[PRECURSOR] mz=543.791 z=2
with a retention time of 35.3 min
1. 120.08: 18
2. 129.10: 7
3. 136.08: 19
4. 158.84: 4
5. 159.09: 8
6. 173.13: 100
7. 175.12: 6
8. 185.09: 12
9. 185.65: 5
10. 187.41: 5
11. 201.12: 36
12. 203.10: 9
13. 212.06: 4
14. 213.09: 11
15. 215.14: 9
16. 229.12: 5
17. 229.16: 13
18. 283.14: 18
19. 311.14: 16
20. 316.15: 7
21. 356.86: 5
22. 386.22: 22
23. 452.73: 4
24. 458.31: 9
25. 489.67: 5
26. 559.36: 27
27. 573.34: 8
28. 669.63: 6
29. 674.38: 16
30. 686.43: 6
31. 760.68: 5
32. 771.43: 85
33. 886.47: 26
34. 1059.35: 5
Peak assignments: y1 +R = 175.12, y4 +GLL = 458.31, y5 +T = 559.36, y6 +D = 674.38, y7 +P = 771.43, y7 2+ = 386.22, b2 +SL = 201.12, b3 +D = 316.15, a2 = 173.13, int(DP-CO) = 185.09, int(DP) = 213.09, int(LD) = 229.12
Plausible peptides:
- SLDPDTGLLR [0.99]
Chemical formula: C46H79N13O17 | Theoretical neutral mass: 1085.5717 Da | Bonds covered: 6 of 9 | Protein: Cadherin-related family member 2 (CDHR2, Q9BYE9) | Protein positions: 634-643 | Order taken from the database: S1-L2, G7-L9

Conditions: The sample was obtained from Homo sapiens. Proteolytic enzyme: trypsin. Instrument = Orbitrap Exploris 480; fragmentation = HCD.